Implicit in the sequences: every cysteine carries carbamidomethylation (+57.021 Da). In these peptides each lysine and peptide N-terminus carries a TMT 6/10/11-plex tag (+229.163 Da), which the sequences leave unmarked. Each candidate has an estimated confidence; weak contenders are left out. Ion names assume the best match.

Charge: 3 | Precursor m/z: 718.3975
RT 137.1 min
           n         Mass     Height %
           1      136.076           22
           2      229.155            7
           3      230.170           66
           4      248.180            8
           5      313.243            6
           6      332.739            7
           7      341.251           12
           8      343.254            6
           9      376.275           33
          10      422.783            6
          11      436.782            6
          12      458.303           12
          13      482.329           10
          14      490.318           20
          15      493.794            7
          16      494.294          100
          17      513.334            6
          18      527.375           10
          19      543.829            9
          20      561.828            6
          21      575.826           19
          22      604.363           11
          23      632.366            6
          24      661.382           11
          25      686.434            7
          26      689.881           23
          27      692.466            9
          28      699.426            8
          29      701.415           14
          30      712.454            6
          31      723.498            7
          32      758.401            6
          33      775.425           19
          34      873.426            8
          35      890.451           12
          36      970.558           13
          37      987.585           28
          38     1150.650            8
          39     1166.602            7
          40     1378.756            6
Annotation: 136.076 is immonium Y, 230.170 is tag ion, 343.254 is b(1), 376.275 is y(1), 436.782 is b(5) 2+, 482.329 is b(2)-NH3, 490.318 is y(2), 494.294 is b(6) 2+, 575.826 is b(7) 2+, 604.363 is y(3), 632.366 is b(8) 2+, 661.382 is y(4), 689.881 is b(9) 2+, 692.466 is b(4)-NH3, 758.401 is y(5)-NH3, 775.425 is y(5), 873.426 is y(6)-NH3, 890.451 is y(6), 970.558 is b(6)-NH3, 987.585 is b(6), 1150.650 is b(7), 1166.602 is y(8), 1378.756 is b(9)
Likeliest peptide: LRPIYDYLDNGNNK
Estimated confidence: 99%
PTMs: only the fixed ones; Error: +1.1 ppm; Bond coverage: 10 of 13; Protein match: N-alpha-acetyltransferase 25, NatB auxiliary subunit (NAA25, Q14CX7); Protein positions: 15-28; Organism: Homo sapiens; Precursor neutral mass: 2152.171 Da; Residues whose order the peaks leave open: R2-Y5

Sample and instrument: Sample organism: Homo sapiens. Experimental condition: material: lung tissue; clinical group: never-smoker lung adenocarcinoma without EGFR or ALK alteration; extract: tryptic peptides, high-pH reversed-phase fraction, global proteome; fraction: 12. Proteins were proteolysed with trypsin. Measured on Q Exactive (HCD).